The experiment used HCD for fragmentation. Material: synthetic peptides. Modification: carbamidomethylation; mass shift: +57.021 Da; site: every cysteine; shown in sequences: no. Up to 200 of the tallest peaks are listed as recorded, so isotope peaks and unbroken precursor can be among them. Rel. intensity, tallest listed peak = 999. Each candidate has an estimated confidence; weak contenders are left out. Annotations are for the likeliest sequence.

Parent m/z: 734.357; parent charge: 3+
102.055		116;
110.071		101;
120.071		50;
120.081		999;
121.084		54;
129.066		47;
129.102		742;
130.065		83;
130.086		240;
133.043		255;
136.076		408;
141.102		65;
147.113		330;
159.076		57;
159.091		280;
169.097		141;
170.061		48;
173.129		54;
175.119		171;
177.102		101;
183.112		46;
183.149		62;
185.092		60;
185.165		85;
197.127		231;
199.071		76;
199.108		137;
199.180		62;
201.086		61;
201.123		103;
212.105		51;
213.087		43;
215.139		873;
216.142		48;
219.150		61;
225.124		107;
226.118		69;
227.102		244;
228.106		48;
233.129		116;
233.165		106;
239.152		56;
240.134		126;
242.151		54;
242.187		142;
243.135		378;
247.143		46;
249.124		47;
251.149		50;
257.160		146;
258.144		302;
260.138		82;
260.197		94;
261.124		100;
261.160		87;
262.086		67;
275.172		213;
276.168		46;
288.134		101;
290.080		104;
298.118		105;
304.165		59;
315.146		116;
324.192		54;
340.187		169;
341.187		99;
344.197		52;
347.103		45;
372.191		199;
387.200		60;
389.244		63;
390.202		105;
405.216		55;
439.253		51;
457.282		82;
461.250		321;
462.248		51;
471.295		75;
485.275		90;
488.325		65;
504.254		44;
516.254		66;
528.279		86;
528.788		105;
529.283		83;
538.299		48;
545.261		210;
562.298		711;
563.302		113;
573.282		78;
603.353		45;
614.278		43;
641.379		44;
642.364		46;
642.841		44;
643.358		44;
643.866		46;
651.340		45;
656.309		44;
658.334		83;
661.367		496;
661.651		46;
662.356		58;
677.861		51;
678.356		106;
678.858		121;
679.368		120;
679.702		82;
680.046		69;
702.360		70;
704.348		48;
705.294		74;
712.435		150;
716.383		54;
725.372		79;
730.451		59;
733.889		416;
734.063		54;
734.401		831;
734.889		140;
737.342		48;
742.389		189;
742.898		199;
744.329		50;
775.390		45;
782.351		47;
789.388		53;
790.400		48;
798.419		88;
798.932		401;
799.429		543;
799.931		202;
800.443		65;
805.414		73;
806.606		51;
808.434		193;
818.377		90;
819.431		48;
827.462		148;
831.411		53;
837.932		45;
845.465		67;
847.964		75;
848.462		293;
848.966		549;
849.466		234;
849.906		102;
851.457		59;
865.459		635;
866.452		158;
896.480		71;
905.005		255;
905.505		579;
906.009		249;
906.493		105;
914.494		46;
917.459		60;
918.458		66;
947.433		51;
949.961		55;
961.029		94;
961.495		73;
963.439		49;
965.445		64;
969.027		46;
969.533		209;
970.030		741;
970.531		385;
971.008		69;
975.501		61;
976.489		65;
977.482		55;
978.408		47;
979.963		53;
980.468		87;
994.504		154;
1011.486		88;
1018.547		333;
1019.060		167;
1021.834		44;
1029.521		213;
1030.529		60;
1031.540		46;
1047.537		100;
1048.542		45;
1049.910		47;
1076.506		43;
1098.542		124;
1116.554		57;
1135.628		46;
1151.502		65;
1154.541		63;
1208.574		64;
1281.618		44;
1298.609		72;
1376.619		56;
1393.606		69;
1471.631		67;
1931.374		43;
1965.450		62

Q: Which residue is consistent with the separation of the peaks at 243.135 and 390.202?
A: The spacing of 147.067 matches phenylalanine (F), whose residue mass is 147.068.

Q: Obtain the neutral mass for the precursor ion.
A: In daltons, 2200.049, from (m/z − 1.00728) × 3.

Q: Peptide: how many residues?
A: Its length is 18 residues.

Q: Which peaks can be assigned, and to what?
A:
- 147.113: y1+ +K
- 275.172: y2+ +Q
- 461.250: y3+ +W
- 562.298: y4+ +T
- 661.367: y5+ +V
- 808.434: y6+ +F
- 865.459: y7+ +G
- 994.504: y8+ +E
- 1154.541: y9+ +C
- 1471.631: y12+ +DSD
- 979.963: y16++
- 243.135: b2+ +EL
- 390.202: b3+ +F
- 730.451: b6+ +LKV
- 1047.537: b9+ +DSD
- 129.102: y1-H2O+
- 130.086: y1-NH3+
- 257.160: y2-H2O+
- 258.144: y2-NH3+
- 643.358: y5-H2O+
- 976.489: y8-H2O+
- 225.124: b2-H2O+
- 372.191: b3-H2O+
- 485.275: b4-H2O+
- 712.435: b6-H2O+
- 827.462: b7-H2O+
- 914.494: b8-H2O+
- 1029.521: b9-H2O+
- 1376.619: b12-NH3+
- 102.055: a1+
- 215.139: a2+
- 173.129: int VT-CO
- 183.112: int VT-H2O
- 201.123: int VT
- 219.150: int FV-CO
- 233.165: int LF-CO
- 242.187: int LK
- 247.143: int FV
- 260.138: int TW-CO
- 261.160: int LF
- 262.086: int CE-CO
- 288.134: int TW
- 290.080: int CE
- 304.165: int GFV
- 315.146: int WQ
- 347.103: int CEG
- 387.200: int VTW
- 405.216: int GFVT
- 488.325: int FLKV
- 120.081: imm F
- 133.043: imm C(cam)
- 159.091: imm W
- 121.084: imm F iso1
- 216.142: a2+ iso1
- 563.302: y4+ iso1
- 980.468: y16++ iso1
- 1030.529: b9-H2O+ iso1
- 1031.540: b9-H2O+ iso2
- 1048.542: b9+ iso1

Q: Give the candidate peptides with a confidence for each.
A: ELFLKVDSDCEGFVTWQK
Chance of being right: 0.99

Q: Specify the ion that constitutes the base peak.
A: Ion imm F is the peak at m/z 120.081: the immonium ion of phenylalanine.

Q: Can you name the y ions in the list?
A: y1, y2, y3, y4, y5, y6, y7, y8, y9, y12 and y16.

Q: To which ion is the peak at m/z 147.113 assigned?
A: The m/z 147.113 peak is y1+, meaning the last residue (K), charge 1+.

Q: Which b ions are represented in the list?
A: b2, b3, b6 and b9.